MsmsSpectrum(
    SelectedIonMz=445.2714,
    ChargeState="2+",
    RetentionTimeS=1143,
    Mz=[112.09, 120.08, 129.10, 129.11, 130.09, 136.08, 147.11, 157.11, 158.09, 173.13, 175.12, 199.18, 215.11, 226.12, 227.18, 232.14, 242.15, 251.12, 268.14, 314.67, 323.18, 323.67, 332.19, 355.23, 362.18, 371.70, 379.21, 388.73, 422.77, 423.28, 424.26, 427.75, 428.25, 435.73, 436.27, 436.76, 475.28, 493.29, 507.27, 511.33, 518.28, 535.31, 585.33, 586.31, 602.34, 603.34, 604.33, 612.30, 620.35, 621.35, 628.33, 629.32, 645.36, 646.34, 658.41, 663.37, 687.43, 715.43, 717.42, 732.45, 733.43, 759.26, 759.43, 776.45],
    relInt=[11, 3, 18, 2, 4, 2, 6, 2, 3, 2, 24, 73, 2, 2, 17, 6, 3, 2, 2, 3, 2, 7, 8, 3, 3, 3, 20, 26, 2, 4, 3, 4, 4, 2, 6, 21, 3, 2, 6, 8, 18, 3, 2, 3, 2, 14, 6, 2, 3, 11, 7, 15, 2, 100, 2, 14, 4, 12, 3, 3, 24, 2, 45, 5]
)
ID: IIQRFGR 0.99
Modifications: none
Elemental formula: C40H68N14O9
Monoisotopic mass: 888.5294 Da
Neutral mass: 888.528 Da
Residues the ladder does not order: none
Peak annotations: 112.09 = imm. R-17, 120.08 = imm. F, 129.11 = imm. R, 157.11 = y1-18, 158.09 = y1-17, 175.12 = y1, 199.18 = a2, 215.11 = y2-17, 227.18 = b2, 232.14 = y2, 242.15 = IQ internal, 323.67 = y5-17^2, 332.19 = y5^2, 355.23 = b3, 362.18 = y3-17, 379.21 = y3, 388.73 = y6^2, 436.76 = precursor-17^2, 511.33 = b4, 518.28 = y4-17, 535.31 = y4, 646.34 = y5-17, 658.41 = b5, 663.37 = y5, 687.43 = a6, 715.43 = b6, 759.43 = y6-17, 776.45 = y6

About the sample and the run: The sample: run type: standard. Fragmentation was carried out by HCD. Origin: chemical peptide synthesis.